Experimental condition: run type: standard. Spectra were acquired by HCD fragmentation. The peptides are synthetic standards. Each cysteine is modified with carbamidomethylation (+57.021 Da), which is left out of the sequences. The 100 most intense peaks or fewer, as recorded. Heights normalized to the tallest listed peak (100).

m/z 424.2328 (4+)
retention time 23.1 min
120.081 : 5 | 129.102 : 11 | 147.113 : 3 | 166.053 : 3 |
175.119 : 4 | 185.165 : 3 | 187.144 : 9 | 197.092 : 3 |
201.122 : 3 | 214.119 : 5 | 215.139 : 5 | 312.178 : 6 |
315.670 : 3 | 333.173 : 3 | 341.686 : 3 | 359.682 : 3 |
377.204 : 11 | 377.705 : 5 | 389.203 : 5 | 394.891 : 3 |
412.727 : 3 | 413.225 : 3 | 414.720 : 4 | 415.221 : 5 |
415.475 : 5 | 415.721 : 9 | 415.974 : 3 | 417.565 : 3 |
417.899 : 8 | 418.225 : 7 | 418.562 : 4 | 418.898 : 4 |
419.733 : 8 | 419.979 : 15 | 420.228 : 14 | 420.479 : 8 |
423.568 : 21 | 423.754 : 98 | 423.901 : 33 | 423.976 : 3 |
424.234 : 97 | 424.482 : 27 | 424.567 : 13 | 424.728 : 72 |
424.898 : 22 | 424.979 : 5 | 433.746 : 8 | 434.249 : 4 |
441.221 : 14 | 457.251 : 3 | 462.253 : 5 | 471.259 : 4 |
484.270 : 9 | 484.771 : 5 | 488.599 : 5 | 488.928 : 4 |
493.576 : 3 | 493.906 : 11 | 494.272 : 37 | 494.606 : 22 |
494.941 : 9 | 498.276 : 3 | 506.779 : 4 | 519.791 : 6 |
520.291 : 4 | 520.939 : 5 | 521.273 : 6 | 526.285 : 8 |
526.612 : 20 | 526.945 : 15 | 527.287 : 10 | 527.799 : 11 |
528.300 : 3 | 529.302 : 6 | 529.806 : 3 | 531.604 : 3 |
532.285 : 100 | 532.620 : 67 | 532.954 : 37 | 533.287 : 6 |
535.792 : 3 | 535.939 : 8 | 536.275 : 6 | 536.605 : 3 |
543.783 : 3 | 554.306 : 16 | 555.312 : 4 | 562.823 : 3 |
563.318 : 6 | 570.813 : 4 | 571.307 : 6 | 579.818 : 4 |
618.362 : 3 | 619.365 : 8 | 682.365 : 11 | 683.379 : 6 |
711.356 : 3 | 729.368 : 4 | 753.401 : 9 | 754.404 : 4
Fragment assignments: y1 +R (175.119), y2 +H (312.178), y3 +E (441.221), y4 +I (554.306), y5 +Q (682.365), y5^2 (341.686), y6 +A (753.401), y6^2 (377.204), y7^2 +I (433.746), y8^2 +T (484.270), y9^2 +A (519.791), y13^3 (494.272), y14^3 +N (532.285), b2 +VN (214.119), b4 +QR (498.276), b8^2 (414.720), b9^2 +I (471.259), b10^2 +A (506.779), b11^2 +Q (570.813), y5-NH3^2 (333.173), b2-NH3 (197.092), b9-H2O^2 (462.253), p-H2O^4 (419.733), p-NH3^4 (419.979), p^4 (424.234), internal-TI-CO (187.144), internal-TI (215.139), y6^2 M+1 (377.705), p-NH3^4 M+1 (420.228), p-NH3^4 M+2 (420.479), p^4 M+1 (424.482), y7^2 M+1 (434.249), y8^2 M+1 (484.771), y13^3 M+1 (494.606), y13^3 M+2 (494.941), y9^2 M+1 (520.291), y14^3 M+1 (532.620), y14^3 M+2 (532.954), y14^3 M+3 (533.287), y4 M+1 (555.312), y6 M+1 (754.404)
Matches:
1. VNQRASATIAQIEHR (0.99)
PTMs: none; Formula: C70H120N26O23; Calculated monoisotopic mass: 1692.9020 Da; Backbone bonds with an ion: 12 of 14; Measured neutral mass: 1692.902 Da; Order not fixed by the main ion series: Q3-R4, A5-S6